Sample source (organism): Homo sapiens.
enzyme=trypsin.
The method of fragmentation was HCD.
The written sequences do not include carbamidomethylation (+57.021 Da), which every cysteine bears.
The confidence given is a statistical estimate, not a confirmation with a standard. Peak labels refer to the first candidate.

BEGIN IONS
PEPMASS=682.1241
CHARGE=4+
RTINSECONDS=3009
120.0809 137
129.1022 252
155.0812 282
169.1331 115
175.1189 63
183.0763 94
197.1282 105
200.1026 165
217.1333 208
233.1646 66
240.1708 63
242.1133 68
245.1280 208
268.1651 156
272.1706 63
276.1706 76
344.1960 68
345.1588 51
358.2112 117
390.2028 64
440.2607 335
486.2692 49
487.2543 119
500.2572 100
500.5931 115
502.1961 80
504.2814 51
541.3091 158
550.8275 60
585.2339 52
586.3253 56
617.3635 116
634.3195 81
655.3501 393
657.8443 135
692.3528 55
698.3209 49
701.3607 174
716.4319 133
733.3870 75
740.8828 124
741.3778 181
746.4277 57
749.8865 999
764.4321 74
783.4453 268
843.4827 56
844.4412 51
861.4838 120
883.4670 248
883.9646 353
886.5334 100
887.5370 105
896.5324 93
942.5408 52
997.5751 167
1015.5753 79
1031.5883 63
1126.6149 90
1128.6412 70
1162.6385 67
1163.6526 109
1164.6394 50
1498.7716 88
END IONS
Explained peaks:
120.0809,immonium F
155.0812,internal PG
169.1331,a2
175.1189,y1
197.1282,b2
217.1333,internal PF-CO
242.1133,internal PSG
245.1280,internal PF
268.1651,internal PGI
272.1706,y2
276.1706,internal FK
344.1960,b3
358.2112,internal PFL
390.2028,internal FLE
440.2607,y4
487.2543,internal PFLE
500.2572,y14+++
500.5931,y14+++ 13C
502.1961,internal PSGME
504.2814,internal EFKV
541.3091,y5
586.3253,b5
634.3195,internal PFLEF
655.3501,y6
657.8443,y12++
692.3528,y13-H2O++
701.3607,y13++
733.3870,b6
740.8828,y14-H2O++
741.3778,y14-NH3++
749.8865,y14++
783.4453,y7
843.4827,b7-H2O
861.4838,b7
883.4670,y17++
883.9646,y17++ 13C
896.5324,y8
942.5408,b8-H2O
997.5751,y9
1126.6149,y10
1498.7716,y14
Leading candidate: VPFLEFKVPGIPSGMETLKNTPAPR - very high
Monoisotopic mass: 2724.4673 Da
Mass error: +0.0 ppm
Intensity explained: 77%
Backbone bonds with an ion: 18 of 24
Species: Homo sapiens
Observed mass: 2724.467 Da
Order taken from the database: V1-P2, L4-E5, P9-I11, G14-M15, P22-A23